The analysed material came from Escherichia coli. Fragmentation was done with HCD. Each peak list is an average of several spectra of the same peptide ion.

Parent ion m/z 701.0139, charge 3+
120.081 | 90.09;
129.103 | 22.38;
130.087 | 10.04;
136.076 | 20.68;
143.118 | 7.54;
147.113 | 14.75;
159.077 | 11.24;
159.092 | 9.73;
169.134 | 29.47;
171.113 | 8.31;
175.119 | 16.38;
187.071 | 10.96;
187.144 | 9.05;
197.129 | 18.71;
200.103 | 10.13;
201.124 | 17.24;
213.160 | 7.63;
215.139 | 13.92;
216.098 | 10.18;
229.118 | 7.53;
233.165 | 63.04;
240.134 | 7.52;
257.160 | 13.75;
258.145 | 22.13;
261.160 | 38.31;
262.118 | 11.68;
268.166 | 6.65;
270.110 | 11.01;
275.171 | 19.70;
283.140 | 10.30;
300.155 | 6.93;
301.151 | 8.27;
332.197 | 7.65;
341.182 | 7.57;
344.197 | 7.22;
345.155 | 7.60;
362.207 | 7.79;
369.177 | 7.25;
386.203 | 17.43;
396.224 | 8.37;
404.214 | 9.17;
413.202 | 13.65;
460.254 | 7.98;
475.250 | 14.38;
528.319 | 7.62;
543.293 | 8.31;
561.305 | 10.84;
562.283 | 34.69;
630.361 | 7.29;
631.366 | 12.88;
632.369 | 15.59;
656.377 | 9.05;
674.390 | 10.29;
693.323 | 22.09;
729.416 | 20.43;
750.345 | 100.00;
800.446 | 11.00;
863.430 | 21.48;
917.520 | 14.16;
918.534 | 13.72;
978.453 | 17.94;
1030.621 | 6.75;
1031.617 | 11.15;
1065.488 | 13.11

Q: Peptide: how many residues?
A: 19 residues long.

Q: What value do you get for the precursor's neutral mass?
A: Take the m/z, subtract 1.00728, multiply what remains by 3, and you get 2100.020 Da.

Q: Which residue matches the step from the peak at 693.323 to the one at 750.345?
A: Gap: 57.022 | Match: glycine (G) | Residue mass: 57.021

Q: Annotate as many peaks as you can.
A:
| m/z | ion |
|---|---|
| 147.113 | y1 +K |
| 275.171 | y2 +Q |
| 404.214 | y3 +E |
| 475.250 | y4 +A |
| 562.283 | y5 +S |
| 693.323 | y6 +M |
| 750.345 | y7 +G |
| 863.430 | y8 +I |
| 978.453 | y9 +D |
| 1065.488 | y10 +S |
| 261.160 | b2 +FL |
| 332.197 | b3 +A |
| 460.254 | b4 +Q |
| 561.305 | b5 +T |
| 674.390 | b6 +L |
| 129.103 | y1-H2O |
| 130.087 | y1-NH3 |
| 257.160 | y2-H2O |
| 258.145 | y2-NH3 |
| 386.203 | y3-H2O |
| 543.293 | b5-H2O |
| 656.377 | b6-H2O |
| 233.165 | a2 |
| 143.118 | internal IG-CO |
| 159.077 | internal SA |
| 171.113 | internal IG |
| 187.144 | internal TL-CO |
| 197.129 | internal TL-H2O |
| 200.103 | internal AQ |
| 201.124 | internal DI-CO |
| 215.139 | internal TL |
| 216.098 | internal NT |
| 229.118 | internal DI |
| 262.118 | internal FN |
| 283.140 | internal AQT-H2O |
| 301.151 | internal AQT |
| 344.197 | internal TLF-H2O |
| 362.207 | internal TLF |
| 120.081 | imm(F) |

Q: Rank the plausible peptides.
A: FLAQTLFNTSDIGMSAEQK
Posterior probability: 0.99
Runners-up: none found

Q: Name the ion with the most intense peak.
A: That peak, m/z 750.345, is y7: the last 7 residues (GMSAEQK), charge 1+.

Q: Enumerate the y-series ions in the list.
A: y1, y2, y3, y4, y5, y6, y7, y8, y9 and y10.

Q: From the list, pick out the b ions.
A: b2, b3, b4, b5 and b6.

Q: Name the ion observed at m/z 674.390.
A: Peak m/z 674.390 -> b6: the first 6 residues (FLAQTL), charge 1+.